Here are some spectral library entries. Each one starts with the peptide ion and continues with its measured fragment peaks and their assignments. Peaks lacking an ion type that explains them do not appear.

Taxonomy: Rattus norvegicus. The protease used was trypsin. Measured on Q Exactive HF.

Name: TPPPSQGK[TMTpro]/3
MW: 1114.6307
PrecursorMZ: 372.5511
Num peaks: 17
171.113 8 a2
181.097 1 b2-18
199.107 5 b2
226.163 6 y1^2+
264.134 3 PPS-18 internal
278.150 4 b3-18
282.144 3 PPS internal
296.160 8 b3
305.214 15 intact tag
379.196 1 PPPS internal
393.212 1 b4
434.292 1 y1-17
451.319 100 y1
462.234 4 b5-18
480.244 2 b5
508.340 19 y2
619.372 5 y3-17
Certainty: 0.99

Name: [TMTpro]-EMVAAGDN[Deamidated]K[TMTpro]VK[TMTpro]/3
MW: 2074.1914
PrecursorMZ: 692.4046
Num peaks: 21
305.215 14 intact tag
434.257 33 b1
451.320 33 y1
550.389 22 y2
565.298 35 b2
636.372 9 a3
664.366 41 b3
735.403 33 b4
806.441 24 b5
863.460 8 b6
978.489 46 b7
982.691 100 y3
1093.516 65 b8
1097.718 51 y4
1269.767 21 y6
1340.804 22 y7
1411.841 27 y8
1510.909 11 y9
1525.819 16 b9
1624.885 10 b10
1641.948 14 y10
Certainty: 0.99

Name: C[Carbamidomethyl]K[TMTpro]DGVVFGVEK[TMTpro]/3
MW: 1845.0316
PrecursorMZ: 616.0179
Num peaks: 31
120.081 45 imm. F
157.097 7 GV internal
173.056 5 DG internal
205.097 10 FG internal
219.149 13 VF-28 internal
247.144 6 VF internal
272.124 13 DGV internal
304.166 10 VFG internal
305.215 30 intact tag
451.320 63 y1
548.337 10 K[TMTpro]D internal
562.352 15 y2-18
565.345 7 a2
576.310 4 b2-17
580.363 100 y2
593.340 30 b2
605.358 12 K[TMTpro]DG internal
679.431 26 y3
704.426 21 K[TMTpro]DGV internal
708.367 47 b3
718.443 5 y4-18
736.453 99 y4
737.395 8 a4
747.377 4 b4-18
765.388 78 b4
836.462 88 a5
864.456 53 b5
883.521 62 y5
935.529 12 a6
963.524 16 b6
982.589 19 y6
Certainty: 0.99

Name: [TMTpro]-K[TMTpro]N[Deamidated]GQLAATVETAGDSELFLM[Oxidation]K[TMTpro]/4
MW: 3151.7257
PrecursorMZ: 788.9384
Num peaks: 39
120.081 26 imm. F
173.092 5 AT internal
199.071 6 SE-18 internal
217.082 6 SE internal
233.165 8 LF-28 internal
261.160 5 LF internal
305.215 8 intact tag
451.320 50 y1
534.358 36 y2-64
598.356 56 y2
647.443 26 y3-64
711.440 47 y3
737.517 7 b1
794.511 24 y4-64
852.545 29 b2
858.509 33 y4
907.594 5 y5-64
971.595 8 y5
1037.624 12 b4
1150.709 25 b5
1221.747 44 b6
1292.786 73 b7
1375.821 67 b8-18
1393.832 94 b8
1474.890 56 b9-18
1492.900 57 b9
1621.942 100 b10
1704.978 43 b11-18
1722.989 49 b11
1776.017 32 b12-18
1794.030 18 b12
1851.049 16 b13
1948.067 8 b14-18
1966.076 28 b14
2035.098 14 b15-18
2053.107 13 b15
2164.140 20 b16-18
2182.152 26 b16
2295.235 6 b17
Certainty: 0.99

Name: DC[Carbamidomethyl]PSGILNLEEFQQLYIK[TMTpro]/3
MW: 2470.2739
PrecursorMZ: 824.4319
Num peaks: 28
120.081 33 imm. F
136.076 20 imm. Y
224.103 4 PSG-18 internal
228.134 6 LN internal
242.114 6 PSG internal
243.134 4 LE internal
248.070 5 a2
276.065 14 b2
276.134 10 FQ internal
305.215 9 intact tag
341.218 28 ILN internal
355.198 8 PSGI internal
404.192 4 FQQ internal
451.320 100 y1
468.282 7 PSGIL internal
517.171 6 b5
564.404 68 y2
582.325 7 PSGILN internal
602.261 5 a6
630.255 12 b6
727.468 73 y3
743.339 7 b7
840.357 4 b8-17
840.552 23 y4
857.380 5 b8
951.585 5 y5-17
968.610 7 y5
970.465 7 b9
Certainty: 0.99